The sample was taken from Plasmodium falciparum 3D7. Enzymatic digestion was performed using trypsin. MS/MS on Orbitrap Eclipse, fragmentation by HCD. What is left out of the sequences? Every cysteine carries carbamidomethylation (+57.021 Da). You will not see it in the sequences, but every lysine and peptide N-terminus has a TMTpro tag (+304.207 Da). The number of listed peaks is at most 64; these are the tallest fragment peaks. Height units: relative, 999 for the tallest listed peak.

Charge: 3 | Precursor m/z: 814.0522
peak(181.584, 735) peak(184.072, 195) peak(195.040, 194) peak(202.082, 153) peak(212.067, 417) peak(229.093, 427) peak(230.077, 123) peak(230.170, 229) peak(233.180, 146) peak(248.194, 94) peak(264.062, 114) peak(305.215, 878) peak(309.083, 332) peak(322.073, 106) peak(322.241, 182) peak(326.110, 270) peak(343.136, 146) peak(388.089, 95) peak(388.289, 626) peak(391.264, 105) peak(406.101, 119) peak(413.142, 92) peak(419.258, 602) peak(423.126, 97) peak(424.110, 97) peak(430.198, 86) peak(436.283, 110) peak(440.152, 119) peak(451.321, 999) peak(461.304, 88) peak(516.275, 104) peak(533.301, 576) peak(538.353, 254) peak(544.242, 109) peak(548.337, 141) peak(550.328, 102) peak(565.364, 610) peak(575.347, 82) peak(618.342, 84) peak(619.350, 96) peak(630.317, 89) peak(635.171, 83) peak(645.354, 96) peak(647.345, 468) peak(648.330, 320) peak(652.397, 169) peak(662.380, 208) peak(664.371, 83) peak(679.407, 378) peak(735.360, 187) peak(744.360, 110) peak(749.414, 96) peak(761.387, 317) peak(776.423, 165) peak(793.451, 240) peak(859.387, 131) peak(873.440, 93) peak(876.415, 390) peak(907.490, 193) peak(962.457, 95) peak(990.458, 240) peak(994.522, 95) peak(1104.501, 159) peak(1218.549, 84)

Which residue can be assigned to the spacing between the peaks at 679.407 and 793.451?
A gap of 114.044 fits asparagine (N), residue mass 114.043.

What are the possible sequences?
NNNNDNNNNNSNNNNK - high

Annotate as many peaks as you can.
NS-H2O internal = 184.072, NS internal = 202.082, NN internal = 229.093, ND internal = 230.077, tag ion = 305.215, NNN internal = 343.136, a1 = 391.264, b1 = 419.258, y1 = 451.321, b2-NH3 = 516.275, b2 = 533.301, y2-NH3 = 548.337, y2 = 565.364, a3 = 619.350, b3-NH3 = 630.317, b3 = 647.345, y3-NH3 = 662.380, y3 = 679.407, b4-NH3 = 744.360, b4 = 761.387, y4-NH3 = 776.423, y4 = 793.451, b5-NH3 = 859.387, b5 = 876.415, y5 = 907.490, a6 = 962.457, b6 = 990.458, y6 = 994.522, b7 = 1104.501, b8 = 1218.549

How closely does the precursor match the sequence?
Theoretical m/z 814.0529; mass error -0.9 ppm.

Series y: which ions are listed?
y1, y2, y3, y4, y5 and y6.

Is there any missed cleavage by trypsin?
None present.

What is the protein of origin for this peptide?
Basal complex protein BCP1 (PF3D7_1436200, Q8ILA2), residues 1762 to 1777.